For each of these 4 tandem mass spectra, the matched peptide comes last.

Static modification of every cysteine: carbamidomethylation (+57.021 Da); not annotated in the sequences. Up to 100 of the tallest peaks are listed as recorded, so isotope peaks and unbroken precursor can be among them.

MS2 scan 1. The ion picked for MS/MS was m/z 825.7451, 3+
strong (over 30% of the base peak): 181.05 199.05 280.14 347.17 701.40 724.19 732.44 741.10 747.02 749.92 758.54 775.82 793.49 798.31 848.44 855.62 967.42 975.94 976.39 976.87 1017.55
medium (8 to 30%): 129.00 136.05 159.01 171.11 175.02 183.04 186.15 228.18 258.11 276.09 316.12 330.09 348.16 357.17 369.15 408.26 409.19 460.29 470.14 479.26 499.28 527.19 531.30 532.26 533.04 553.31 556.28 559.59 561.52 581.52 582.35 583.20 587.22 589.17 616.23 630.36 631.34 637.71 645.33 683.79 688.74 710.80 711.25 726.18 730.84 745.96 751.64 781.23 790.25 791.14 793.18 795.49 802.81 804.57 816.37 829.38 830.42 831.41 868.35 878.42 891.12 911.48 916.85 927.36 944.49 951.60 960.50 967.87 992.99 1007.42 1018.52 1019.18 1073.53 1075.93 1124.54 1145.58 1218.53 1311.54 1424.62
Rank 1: AGVPTVPGSDGLLTDENEAVAIAEK, carrying a sodium ion in place of a proton (+21.982 Da) at an undetermined site
Certainty: highly likely, 90%
Observed mass: 2474.213 Da
Ion assignments: b2 or y1-H2O (129.00), b3 (228.18), y2-H2O (258.11), y2 (276.09), y3 (347.17), b5-H2O (408.26), y4 (460.29), y5 (531.30), y6 (630.36), y7 (701.40), y15 2+ (798.31), y16 2+ (855.62), y18 2+ or y9-NH3 (927.36), y9 (944.49), y19 2+ (975.94), y10 (1073.53), y21 2+ (1075.93), y22 2+ (1124.54), y12 (1311.54), y13 (1424.62)

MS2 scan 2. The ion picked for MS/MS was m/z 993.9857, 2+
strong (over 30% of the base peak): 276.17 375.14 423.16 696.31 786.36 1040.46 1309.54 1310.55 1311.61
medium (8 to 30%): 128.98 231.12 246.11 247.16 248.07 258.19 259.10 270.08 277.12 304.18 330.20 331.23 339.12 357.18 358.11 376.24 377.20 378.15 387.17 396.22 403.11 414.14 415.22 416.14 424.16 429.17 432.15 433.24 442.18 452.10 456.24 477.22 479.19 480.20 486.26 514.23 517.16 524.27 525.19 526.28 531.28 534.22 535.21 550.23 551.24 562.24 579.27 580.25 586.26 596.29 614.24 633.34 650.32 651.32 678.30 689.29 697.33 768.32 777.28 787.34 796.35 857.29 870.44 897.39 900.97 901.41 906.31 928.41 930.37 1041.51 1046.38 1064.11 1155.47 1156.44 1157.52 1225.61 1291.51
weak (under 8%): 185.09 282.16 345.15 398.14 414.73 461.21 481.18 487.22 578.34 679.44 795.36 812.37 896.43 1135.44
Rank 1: GVFQFVPGN[+0.9840]GSTVGDFMVK
Certainty: highly likely, 85%
Formula: C91H135N21O27S
Monoisotopic mass: 1985.9557 Da
Observed mass: 1985.957 Da
Residues the ladder does not order: G1-F3, P7-G8, G10-S11, G14-D15, V18-K19
Ion assignments: a2 or y1-H2O (128.98), y2 (246.11), a3 (276.17), b3 (304.18), y3 (377.20), b4-H2O (414.14), b4-NH3 (415.22), b4-NH3 isotope (416.14), b4 (432.15), y4 (524.27), y4 isotope (525.19), b5-NH3 (562.24), y11 2+ (578.34), b5 (579.27), b5 isotope (580.25), a6 (650.32), b6 (678.30), y6 (696.31), y6 isotope (697.33), y7 (795.36), y8 (896.43), b9-NH3 (930.37), y10 (1040.46), y10 isotope (1041.51), y11 (1155.47), y11 isotope (1156.44), b13 or y13-H2O (1291.51), y13 (1309.54), y13 isotope (1310.55)

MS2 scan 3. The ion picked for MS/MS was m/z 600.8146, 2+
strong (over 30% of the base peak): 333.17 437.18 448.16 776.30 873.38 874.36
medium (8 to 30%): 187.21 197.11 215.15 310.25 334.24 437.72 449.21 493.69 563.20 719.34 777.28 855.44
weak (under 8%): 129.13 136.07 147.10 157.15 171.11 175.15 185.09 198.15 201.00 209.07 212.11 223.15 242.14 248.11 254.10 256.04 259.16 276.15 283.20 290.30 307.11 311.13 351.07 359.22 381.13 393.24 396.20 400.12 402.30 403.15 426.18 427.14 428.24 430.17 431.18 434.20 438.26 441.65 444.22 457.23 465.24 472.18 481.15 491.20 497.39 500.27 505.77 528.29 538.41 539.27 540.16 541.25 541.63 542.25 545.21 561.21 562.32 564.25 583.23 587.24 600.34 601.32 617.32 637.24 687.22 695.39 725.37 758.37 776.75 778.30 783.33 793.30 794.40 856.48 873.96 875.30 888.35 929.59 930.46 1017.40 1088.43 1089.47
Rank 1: ITIPGGVDN[+0.9840]GTR
Certainty: almost certain, 98%
Formula: C50H85N15O19
Monoisotopic mass: 1199.6146 Da
Observed mass: 1199.615 Da
Residues the ladder does not order: I1-T2
Ion assignments: y1 (175.15), a2 (187.21), b2-H2O (197.11), b2 (215.15), y2-NH3 (259.16), y2 (276.15), b3-H2O (310.25), y3 (333.17), y4-H2O (430.17), y4-NH3 (431.18), y9 2+ (437.18), y4 (448.16), y4 isotope (449.21), y10 2+ (493.69), b6 (539.27), y5-H2O (545.21), y5 (563.20), y5 isotope (564.25), y7 (719.34), y8-H2O (758.37), y8 (776.30), y9-H2O (855.44), y9-H2O isotope (856.48), y9 (873.38)

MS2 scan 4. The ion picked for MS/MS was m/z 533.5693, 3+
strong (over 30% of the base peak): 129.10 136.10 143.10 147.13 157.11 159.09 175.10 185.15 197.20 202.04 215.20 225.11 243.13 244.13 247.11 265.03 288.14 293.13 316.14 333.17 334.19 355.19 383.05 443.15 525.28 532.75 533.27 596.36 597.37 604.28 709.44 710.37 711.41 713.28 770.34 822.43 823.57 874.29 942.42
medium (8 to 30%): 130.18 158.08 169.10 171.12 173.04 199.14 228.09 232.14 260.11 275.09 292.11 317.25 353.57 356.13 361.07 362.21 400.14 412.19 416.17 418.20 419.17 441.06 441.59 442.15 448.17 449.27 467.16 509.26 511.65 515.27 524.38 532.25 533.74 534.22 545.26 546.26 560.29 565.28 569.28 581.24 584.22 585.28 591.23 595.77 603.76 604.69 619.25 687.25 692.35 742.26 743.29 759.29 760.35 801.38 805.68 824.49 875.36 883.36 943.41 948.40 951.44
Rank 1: DMSEYMEKHSVSR
Certainty: almost certain, 99%
Formula: C65H103N19O24S2
Monoisotopic mass: 1597.6865 Da
Observed mass: 1597.686 Da
Residues the ladder does not order: S3-H9, V11-S12
Ion assignments: immonium Y (136.10), y1-H2O (157.11), y1 (175.10), b2 (247.11), y3 (361.07), y4 (448.17), y6 or b12 2+ (713.28), y12 2+ (742.26)

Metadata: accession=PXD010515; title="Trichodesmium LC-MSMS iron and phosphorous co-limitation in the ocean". The sample analysed here came from Trichodesmium erythraeum IMS101. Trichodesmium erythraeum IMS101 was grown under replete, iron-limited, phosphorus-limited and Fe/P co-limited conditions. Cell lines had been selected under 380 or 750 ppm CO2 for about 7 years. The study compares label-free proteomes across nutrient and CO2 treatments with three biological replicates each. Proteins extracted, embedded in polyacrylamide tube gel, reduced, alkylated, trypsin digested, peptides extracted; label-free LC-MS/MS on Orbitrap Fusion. Conditions of this sample: strain: IMS101. Protease for the digest: trypsin. Instrument of acquisition: Orbitrap Fusion. Expect fragment mass errors of up to 0.5 m/z.